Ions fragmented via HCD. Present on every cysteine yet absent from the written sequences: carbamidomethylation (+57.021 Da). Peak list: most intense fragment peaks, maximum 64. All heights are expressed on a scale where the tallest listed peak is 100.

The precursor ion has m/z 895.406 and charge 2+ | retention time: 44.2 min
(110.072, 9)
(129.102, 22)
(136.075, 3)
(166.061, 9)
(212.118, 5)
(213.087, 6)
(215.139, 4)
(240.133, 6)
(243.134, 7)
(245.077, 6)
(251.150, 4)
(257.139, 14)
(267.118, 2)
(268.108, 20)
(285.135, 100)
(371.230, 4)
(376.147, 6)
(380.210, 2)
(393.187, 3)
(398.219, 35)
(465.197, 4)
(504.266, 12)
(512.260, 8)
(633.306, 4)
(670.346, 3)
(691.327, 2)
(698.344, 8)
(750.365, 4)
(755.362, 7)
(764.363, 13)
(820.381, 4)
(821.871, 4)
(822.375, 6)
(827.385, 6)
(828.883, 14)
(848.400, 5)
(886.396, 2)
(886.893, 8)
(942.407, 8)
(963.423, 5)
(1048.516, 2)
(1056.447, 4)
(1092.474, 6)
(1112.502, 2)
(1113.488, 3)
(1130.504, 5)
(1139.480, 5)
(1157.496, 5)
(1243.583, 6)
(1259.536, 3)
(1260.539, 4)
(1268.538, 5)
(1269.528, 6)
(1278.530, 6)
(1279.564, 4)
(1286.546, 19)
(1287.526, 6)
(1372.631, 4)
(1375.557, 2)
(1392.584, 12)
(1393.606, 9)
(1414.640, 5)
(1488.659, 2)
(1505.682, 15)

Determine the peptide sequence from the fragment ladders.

A precursor at m/z 895.406 with charge 2+ means a neutral mass of 1788.797 Da.

The y-ion series, read from the C-terminus, with a start of 19.018 (water plus a proton):
y? 504.266: +485.248 = an unassigned stretch
y? 633.306: +129.040 = E
y? 848.400: +215.094 = a mass that would fit N + T, or Q + S
y? 963.423: +115.023 = D
y? 1092.474: +129.051 = E
y? 1392.584: +300.110 = a mass that would fit H + Y, or N + W
y? 1505.682: +113.098 = L/I
MH+ - last y ion: 284.12 = a mass that would fit F + H

b series, read from the N-terminus, starting from a proton (1.007):
b2 285.135: +284.128 = a mass that would fit F + H
b3 398.219: +113.084 = L/I
b4 512.260: +114.041 = N
b5 698.344: +186.084 = W
b6 827.385: +129.041 = E
b7 942.407: +115.022 = D
b8 1056.447: +114.040 = N
b9 1157.496: +101.049 = T
b10 1286.546: +129.050 = E
b11 1414.640: +128.094 = K
Beyond the last b ion, up to the whole peptide (MH+, less water): 357.15 = an unassigned stretch

Combined: [gap 284.128]LNWEDNTEK[gap 357.15]. These steps give only the mass of each gap. I and L are not distinguished.

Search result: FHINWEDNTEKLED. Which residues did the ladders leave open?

284.128 = FH (calculated 284.127)
357.15 = LED (calculated 357.154)
Its calculated mass is 1788.795 Da, and the precursor gives 1788.797.

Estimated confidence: 99%
Labelled peaks: 504.266 is y4+, 633.306 is y5+, 848.400 is y7+, 963.423 is y8+, 1092.474 is y9+, 1278.530 is y10+, 1392.584 is y11+, 1505.682 is y12+, 821.871 is y13++, 285.135 is b2+, 398.219 is b3+, 512.260 is b4+, 698.344 is b5+, 827.385 is b6+, 942.407 is b7+, 1056.447 is b8+, 1157.496 is b9+, 1286.546 is b10+, 1414.640 is b11+, 764.363 is b12++, 828.883 is b13++, 245.077 is y2-H2O+, 1260.539 is y10-H2O+, 1375.557 is y11-NH3+, 1488.659 is y12-NH3+, 380.210 is b3-H2O+, 1139.480 is b9-H2O+, 1268.538 is b10-H2O+, 1269.528 is b10-NH3+, 755.362 is b12-H2O++, 820.381 is b13-NH3++, 257.139 is a2+, 670.346 is a5+, 886.396 is p-H2O++, 886.893 is p-NH3++, 215.139 is internal LE-CO, 243.134 is internal LE, 251.150 is internal HI, 371.230 is internal EKL, 110.072 is H immonium, 822.375 is y13++ isotope